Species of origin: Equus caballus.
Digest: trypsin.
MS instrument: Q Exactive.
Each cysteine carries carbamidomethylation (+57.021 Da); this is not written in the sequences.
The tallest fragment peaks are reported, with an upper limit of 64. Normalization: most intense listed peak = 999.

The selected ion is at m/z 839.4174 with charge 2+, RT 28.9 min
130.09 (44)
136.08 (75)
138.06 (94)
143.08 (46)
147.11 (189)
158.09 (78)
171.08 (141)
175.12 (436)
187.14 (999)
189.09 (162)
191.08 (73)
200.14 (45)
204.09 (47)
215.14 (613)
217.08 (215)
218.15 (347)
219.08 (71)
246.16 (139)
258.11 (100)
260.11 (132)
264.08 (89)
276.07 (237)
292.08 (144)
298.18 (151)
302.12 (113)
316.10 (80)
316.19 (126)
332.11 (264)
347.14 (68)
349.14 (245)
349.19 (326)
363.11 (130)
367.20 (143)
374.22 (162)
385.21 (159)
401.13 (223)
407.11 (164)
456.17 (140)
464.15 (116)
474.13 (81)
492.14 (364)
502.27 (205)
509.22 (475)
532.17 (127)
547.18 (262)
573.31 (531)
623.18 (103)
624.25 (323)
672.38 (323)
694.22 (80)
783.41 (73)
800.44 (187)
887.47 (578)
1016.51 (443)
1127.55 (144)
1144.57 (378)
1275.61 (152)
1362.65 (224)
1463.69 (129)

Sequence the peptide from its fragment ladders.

The precursor ion (m/z 839.4174, charge 2+) has a neutral mass of 1676.820 Da.

The y-ion series, read from the C-terminus, with a start of 19.018 (water plus a proton):
y1 175.12: +156.10 = R
y2 246.16: +71.04 = A
y3 374.22: +128.06 = Q
y4 502.27: +128.05 = Q
y5 573.31: +71.04 = A
y6 672.38: +99.07 = V
y7 800.44: +128.06 = Q
y8 887.47: +87.03 = S
y9 1016.51: +129.04 = E
y10 1144.57: +128.06 = Q
y11 1275.61: +131.04 = M
y12 1362.65: +87.04 = S
y13 1463.69: +101.04 = T
Last y ion to MH+: 214.14 = a gap that fits L/I + T (order open)

The b ions, taken from the N-terminus, build up from a proton (1.007):
b2 215.14: +214.13 = a gap that fits L/I + T (order open)
b3 316.19: +101.05 = T

Combined: <gap 214.13>TSMQESQVAQQAR. These steps give only the mass of each gap.

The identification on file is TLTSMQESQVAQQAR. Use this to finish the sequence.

Gap 214.13 -> TL (214.132)
Whole peptide: calculated 1676.815 Da, measured 1676.820.

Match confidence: 99%
Assigned peaks:
m/z 158.09: y1-NH3
m/z 171.08: internal-TS-H2O
m/z 175.12: y1
m/z 187.14: a2
m/z 189.09: internal-TS
m/z 191.08: internal-SM-CO
m/z 215.14: b2
m/z 217.08: internal-ES
m/z 219.08: internal-SM
m/z 246.16: y2
m/z 258.11: internal-QE
m/z 260.11: internal-MQ
m/z 298.18: b3-H2O
m/z 316.19: b3
m/z 347.14: internal-SMQ
m/z 374.22: y3
m/z 385.21: b4-H2O
m/z 502.27: y4
m/z 573.31: y5
m/z 672.38: y6
m/z 783.41: y7-NH3
m/z 800.44: y7
m/z 887.47: y8
m/z 1016.51: y9
m/z 1127.55: y10-NH3
m/z 1144.57: y10
m/z 1275.61: y11
m/z 1362.65: y12
m/z 1463.69: y13